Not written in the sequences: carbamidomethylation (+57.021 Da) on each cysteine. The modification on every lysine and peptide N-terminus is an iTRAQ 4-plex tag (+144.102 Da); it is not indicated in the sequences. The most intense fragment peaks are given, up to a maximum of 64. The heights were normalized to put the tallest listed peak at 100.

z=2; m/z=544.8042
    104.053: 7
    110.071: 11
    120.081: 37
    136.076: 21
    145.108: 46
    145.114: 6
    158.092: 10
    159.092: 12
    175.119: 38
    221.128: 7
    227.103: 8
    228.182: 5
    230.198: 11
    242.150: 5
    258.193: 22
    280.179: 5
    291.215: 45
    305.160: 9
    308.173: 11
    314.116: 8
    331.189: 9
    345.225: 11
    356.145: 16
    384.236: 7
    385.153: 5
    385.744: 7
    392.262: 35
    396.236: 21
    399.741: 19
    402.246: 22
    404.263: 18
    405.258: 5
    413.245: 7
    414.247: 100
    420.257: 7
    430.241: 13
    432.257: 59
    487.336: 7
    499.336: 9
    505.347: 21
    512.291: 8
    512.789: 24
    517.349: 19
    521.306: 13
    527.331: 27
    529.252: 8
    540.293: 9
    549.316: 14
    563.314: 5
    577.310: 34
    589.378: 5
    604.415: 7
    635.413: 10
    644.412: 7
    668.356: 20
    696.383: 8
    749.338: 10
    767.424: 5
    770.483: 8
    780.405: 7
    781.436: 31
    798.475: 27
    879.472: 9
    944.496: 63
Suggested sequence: YLQFAFR
Confidence: almost certain
Modifications: only the fixed ones | Explained intensity: 24% | Cleavages seen: 6 of 6 | Precursor neutral mass: 1087.594 Da
Explained peaks:
- 145.108: tag ion
- 175.119: y(1)
- 120.081: immonium F
- 781.436: y(6)
- 136.076: immonium Y
- 668.356: y(5)
- 549.316: b(3)
- 308.173: b(1)
- 158.092: y(1)-NH3
- 540.293: y(4)
- 305.160: y(2)-NH3
- 696.383: b(4)
- 280.179: a(1)
- 767.424: b(5)

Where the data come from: The sample under study is from Mus musculus. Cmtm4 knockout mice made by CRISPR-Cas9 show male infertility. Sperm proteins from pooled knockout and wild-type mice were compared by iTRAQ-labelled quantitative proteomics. Sample conditions: material: sperm; itraq mix: Cmtm4 knockout and wild type. The proteins had been digested by trypsin. Measurements were performed with Q Exactive as the instrument.